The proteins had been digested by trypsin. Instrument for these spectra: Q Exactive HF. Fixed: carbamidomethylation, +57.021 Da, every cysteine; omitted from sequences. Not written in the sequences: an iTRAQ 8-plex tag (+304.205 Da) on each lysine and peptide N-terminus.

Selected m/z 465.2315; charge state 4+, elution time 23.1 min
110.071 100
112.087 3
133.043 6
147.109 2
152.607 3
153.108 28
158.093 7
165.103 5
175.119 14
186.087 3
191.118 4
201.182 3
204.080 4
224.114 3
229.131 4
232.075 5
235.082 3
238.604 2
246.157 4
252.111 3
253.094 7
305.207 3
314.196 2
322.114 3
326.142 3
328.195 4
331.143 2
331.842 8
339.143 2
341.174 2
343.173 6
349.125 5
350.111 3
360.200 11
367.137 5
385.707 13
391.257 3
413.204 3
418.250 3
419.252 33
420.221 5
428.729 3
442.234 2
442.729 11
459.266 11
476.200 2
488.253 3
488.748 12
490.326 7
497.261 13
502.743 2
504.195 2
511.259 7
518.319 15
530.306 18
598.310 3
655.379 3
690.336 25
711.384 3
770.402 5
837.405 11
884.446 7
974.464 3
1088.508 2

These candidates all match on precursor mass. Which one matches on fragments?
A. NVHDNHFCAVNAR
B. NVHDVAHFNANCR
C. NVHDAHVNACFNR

A
Counting the matched b and y ions gives 19 for A, 8 for B and 8 for C.

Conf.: 99%
Identified fragments: 110.071 -> imm(H); 112.087 -> imm(R-NH3); 133.043 -> imm(C(cam)); 158.093 -> y1-NH3; 175.119 -> y1; 186.087 -> internal NA; 204.080 -> internal CA-CO; 224.114 -> internal NH-CO; 229.131 -> y2-NH3; 232.075 -> internal CA; 246.157 -> y2; 252.111 -> internal NH; 253.094 -> internal HD; 328.195 -> b3++; 331.143 -> internal CAV; 341.174 -> b6+++; 343.173 -> y3-NH3; 360.200 -> y3; 367.137 -> internal HDN; 385.707 -> b4++; 391.257 -> a1; 419.252 -> b1; 442.234 -> y4-NH3; 442.729 -> b5++; 459.266 -> y4; 490.326 -> a2; 502.743 -> b6-NH3++; 504.195 -> internal HDNH; 511.259 -> b6++; 518.319 -> b2; 530.306 -> y5; 655.379 -> b3; 690.336 -> y6; 770.402 -> b4; 837.405 -> y7; 884.446 -> b5; 974.464 -> y8; 1088.508 -> y9